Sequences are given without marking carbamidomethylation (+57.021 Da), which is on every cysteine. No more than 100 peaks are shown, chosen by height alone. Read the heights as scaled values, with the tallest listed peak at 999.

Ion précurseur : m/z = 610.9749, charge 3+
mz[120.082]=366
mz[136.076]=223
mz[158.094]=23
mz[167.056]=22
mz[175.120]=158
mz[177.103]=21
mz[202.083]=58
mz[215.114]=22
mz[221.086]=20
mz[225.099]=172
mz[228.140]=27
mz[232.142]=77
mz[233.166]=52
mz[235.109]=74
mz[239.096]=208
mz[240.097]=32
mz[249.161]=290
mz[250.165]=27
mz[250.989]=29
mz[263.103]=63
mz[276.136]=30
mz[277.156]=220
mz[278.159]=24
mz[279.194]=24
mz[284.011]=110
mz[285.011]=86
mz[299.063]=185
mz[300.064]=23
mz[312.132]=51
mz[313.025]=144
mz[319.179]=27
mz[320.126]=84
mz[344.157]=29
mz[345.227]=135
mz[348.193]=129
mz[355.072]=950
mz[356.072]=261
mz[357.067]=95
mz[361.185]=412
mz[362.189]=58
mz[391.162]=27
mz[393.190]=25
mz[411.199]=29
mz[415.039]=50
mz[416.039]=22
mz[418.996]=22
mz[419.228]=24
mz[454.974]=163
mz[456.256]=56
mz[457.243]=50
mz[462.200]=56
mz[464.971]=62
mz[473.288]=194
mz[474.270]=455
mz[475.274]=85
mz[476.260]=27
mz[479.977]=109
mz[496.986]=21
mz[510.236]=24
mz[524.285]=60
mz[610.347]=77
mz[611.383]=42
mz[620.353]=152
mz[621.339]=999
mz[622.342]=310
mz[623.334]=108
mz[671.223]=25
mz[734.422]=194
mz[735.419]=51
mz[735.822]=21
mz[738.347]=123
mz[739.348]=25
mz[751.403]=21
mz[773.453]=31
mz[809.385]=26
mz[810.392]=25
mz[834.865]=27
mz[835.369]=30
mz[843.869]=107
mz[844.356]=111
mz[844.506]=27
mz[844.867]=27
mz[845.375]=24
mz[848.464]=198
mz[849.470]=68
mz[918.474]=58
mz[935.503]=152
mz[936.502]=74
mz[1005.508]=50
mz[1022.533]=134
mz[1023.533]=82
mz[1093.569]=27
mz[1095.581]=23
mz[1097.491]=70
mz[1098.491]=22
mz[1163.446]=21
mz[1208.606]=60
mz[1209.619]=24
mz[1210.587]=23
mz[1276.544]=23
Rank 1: IYAAGFDASSNIFLGER [secure]
Error: +4.4 ppm; Share of listed intensity explained: 56%; Protein match: E3 ubiquitin-protein ligase pellino homolog 3 (PELI3, Q8N2H9); Protein positions: 203-219; Protein's organism: Homo sapiens; Order not shown by the fragments: I1-Y2, G5-F6, G15-E16
Ions assigned:
- 175.120: y1
- 361.185: y3
- 474.270: y4
- 621.339: y5
- 734.422: y6
- 848.464: y7
- 935.503: y8
- 1022.533: y9
- 1093.569: y10
- 1208.606: y11
- 277.156: b2
- 348.193: b3
- 419.228: b4
- 738.347: b7
- 809.385: b8
- 1097.491: b11
- 1210.587: b12
- 158.094: y1-17
- 344.157: y3-17
- 456.256: y4-18
- 457.243: y4-17
- 918.474: y8-17
- 1005.508: y9-17
- 249.161: a2
- 202.083: internal SN
- 235.109: internal YA
- 263.103: internal FD
- 276.136: internal AGF
- 320.126: internal GFD
- 391.162: internal AGFD
- 120.082: immonium F
- 136.076: immonium Y
- 250.165: a2 M+1
- 278.159: b2 M+1
- 362.189: y3 M+1
- 475.274: y4 M+1
- 622.342: y5 M+1
- 735.419: y6 M+1
- 739.348: b7 M+1
- 810.392: b8 M+1
- 849.470: y7 M+1
- 936.502: y8 M+1
- 1023.533: y9 M+1
- 1098.491: b11 M+1
- 1209.619: y11 M+1

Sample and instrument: The analysed material came from Homo sapiens. Proteolysis was carried out with trypsin. Fragmentation by HCD.